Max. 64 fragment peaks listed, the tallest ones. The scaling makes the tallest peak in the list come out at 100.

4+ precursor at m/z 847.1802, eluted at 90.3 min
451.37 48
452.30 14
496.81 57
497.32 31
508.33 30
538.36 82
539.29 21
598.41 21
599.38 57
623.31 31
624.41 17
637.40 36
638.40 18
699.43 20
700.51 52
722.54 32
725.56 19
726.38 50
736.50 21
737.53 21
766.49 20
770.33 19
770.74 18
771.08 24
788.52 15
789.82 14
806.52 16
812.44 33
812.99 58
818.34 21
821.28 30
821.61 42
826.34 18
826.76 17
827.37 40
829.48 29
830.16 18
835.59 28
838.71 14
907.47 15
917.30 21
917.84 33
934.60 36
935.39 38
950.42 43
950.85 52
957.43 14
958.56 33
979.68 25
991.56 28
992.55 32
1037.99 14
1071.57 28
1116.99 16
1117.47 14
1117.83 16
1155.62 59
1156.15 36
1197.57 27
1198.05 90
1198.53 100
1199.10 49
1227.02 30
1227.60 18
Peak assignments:
1198.53,y19^2
538.36,y2
451.37,y1
827.37,y13^2
637.40,y3
934.60,b6
722.54,b4
1227.02,y20^2
835.59,b5
991.56,b7
539.29,y2+i
766.49,y4
638.40,y3+i
452.30,y1+i
957.43,y15^2
Best candidate: [TMTpro]-VGFNLVGYGC[Carbamidomethyl]TTC[Carbamidomethyl]IGNSGPLPEEVSK[TMTpro] plus a sodium ion in place of a proton (+21.982 Da), site not determined (90%)
Neutral mass: 3384.692 Da

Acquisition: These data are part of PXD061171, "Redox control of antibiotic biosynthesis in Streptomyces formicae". The sample originates from Streptomyces formicae. The peptides result from digestion with trypsin. The fragmentation method was CID, and the measurements were made on Orbitrap Eclipse. The fragment scans are low resolution (about ±0.5 m/z).